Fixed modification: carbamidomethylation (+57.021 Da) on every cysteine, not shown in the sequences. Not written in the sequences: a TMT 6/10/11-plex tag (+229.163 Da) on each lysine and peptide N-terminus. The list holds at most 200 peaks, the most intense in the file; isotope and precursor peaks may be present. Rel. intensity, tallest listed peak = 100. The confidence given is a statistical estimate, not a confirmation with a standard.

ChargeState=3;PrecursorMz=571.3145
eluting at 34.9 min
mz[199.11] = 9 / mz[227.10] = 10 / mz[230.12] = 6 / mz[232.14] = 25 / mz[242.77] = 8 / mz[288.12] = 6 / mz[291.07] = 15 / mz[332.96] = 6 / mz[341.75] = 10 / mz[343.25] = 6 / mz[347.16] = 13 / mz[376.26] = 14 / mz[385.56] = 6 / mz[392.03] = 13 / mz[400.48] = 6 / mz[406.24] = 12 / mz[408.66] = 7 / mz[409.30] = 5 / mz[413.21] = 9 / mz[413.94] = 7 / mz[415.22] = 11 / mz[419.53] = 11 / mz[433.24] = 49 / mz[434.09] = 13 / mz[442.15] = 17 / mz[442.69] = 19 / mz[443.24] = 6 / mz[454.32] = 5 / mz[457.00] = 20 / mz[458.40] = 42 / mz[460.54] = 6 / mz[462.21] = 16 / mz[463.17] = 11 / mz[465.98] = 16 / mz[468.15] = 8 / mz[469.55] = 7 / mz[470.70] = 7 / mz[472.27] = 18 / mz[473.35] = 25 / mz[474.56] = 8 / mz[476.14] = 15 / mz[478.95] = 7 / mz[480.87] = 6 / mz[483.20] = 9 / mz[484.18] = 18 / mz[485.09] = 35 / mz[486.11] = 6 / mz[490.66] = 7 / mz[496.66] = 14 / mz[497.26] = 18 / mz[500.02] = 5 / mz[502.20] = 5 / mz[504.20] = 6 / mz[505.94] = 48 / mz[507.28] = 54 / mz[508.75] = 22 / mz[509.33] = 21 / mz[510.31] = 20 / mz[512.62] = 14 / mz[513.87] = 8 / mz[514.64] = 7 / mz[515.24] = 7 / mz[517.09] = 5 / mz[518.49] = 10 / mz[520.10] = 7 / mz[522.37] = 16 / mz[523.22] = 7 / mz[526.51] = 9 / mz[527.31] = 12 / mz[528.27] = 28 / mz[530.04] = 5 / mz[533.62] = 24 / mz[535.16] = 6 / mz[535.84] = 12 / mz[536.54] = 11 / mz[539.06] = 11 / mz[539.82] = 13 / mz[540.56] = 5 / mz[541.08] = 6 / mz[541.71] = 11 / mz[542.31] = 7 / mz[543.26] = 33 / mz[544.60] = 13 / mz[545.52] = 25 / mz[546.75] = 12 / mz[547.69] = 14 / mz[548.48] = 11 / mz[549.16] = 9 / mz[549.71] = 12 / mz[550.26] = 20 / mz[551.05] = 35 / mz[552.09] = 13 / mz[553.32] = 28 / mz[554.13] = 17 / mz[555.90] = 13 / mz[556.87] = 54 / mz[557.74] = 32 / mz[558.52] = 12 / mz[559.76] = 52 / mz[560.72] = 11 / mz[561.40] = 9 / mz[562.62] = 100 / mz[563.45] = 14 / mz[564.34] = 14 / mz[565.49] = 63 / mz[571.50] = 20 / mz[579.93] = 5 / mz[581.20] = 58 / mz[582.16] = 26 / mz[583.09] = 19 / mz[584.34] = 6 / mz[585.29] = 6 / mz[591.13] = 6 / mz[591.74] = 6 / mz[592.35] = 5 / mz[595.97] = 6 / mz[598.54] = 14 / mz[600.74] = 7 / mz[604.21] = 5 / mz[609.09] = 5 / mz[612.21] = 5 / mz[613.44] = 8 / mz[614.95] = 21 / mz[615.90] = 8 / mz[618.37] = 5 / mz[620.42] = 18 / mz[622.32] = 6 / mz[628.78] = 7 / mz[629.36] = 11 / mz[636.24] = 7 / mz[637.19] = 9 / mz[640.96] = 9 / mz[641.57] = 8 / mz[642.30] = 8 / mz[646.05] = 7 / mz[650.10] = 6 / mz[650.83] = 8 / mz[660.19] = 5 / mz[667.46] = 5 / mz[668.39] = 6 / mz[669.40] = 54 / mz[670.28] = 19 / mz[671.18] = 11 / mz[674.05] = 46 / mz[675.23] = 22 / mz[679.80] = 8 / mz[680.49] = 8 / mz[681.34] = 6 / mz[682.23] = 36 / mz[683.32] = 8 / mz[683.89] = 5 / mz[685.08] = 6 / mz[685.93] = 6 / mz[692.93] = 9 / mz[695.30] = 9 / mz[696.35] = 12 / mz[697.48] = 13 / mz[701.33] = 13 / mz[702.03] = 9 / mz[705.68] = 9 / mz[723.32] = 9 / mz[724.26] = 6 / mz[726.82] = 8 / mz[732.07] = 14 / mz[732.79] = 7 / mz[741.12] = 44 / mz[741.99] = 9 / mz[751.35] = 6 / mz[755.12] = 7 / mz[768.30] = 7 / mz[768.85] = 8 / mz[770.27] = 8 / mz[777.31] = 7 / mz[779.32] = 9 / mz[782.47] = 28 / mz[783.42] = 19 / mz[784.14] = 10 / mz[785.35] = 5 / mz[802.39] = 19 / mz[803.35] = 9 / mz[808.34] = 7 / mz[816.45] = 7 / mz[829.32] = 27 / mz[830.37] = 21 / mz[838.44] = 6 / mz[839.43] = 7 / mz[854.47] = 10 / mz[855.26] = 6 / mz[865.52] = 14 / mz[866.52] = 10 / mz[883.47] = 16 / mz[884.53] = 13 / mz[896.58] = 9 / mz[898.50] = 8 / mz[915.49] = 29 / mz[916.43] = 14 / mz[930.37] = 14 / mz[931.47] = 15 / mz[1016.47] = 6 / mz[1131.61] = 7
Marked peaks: 232.14 y2; 347.16 y3; 484.18 y4; 581.20 y5; 682.23 y6; 829.32 y7; 415.22 y7++; 930.37 y8; 522.37 y9++; 343.25 b1; 527.31 b3; 669.40 b5; 782.47 b6; 883.47 b7; 1131.61 b9; 614.95 b10++; 741.12 b12++; 509.33 b3-H2O; 433.24 b7-H2O++; 565.49 parent-H2O+++; 582.16 y5 isotope; 670.28 b5 isotope
Potential peptides:
1) LPSAALTFTPHDGR 99%
Mods: only the fixed ones
Calculated mass: 1710.9256 Da
Precursor error: -2.3 ppm
Share of listed intensity explained: 21%
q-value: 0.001
From protein: L-seryl-tRNA(Sec) selenium transferase (selA, P0A822)
Location: 404-417
Precursor neutral mass: 1710.922 Da
Order not fixed by the main ion series: P2-S3, G13-R14

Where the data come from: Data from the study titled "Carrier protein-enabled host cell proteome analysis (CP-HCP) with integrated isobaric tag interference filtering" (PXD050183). Material from Escherichia coli was analysed. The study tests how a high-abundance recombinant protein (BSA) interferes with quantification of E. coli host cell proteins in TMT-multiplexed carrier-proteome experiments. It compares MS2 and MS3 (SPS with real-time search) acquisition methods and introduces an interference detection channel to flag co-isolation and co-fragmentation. Sample details: strain: DH5-alpha; material: cell lysate digest; medium: LB broth. Proteins were digested with trypsin. Data were collected with CID fragmentation on Orbitrap Fusion. Fragment m/z values are accurate only to about 0.5.